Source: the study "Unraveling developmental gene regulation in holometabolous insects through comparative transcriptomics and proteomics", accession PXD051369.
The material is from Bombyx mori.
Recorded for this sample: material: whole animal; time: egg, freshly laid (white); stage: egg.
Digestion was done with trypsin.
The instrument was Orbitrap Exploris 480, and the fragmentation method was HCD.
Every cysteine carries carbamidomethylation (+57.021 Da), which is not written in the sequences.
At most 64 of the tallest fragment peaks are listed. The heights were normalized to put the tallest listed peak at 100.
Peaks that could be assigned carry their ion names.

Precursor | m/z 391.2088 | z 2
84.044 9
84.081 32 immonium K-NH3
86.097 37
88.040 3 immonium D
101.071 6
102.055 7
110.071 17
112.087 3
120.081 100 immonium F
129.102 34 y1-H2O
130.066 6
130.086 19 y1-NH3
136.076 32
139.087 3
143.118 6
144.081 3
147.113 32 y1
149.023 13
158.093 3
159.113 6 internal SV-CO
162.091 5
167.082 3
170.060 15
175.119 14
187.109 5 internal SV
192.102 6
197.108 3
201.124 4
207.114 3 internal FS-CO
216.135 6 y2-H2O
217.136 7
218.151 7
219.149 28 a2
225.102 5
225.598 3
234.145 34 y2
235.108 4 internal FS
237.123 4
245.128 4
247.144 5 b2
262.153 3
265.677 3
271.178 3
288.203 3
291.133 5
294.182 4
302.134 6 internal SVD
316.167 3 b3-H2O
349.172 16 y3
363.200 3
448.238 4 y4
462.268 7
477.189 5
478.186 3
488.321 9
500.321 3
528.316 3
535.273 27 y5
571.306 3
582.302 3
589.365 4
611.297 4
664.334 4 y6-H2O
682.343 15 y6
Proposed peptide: VFSVDSK, confident
Modified residues: none; Molecular formula: C35H56N8O12; Explained intensity: 57%; Precursor neutral mass: 780.403 Da; Order not shown by the fragments: none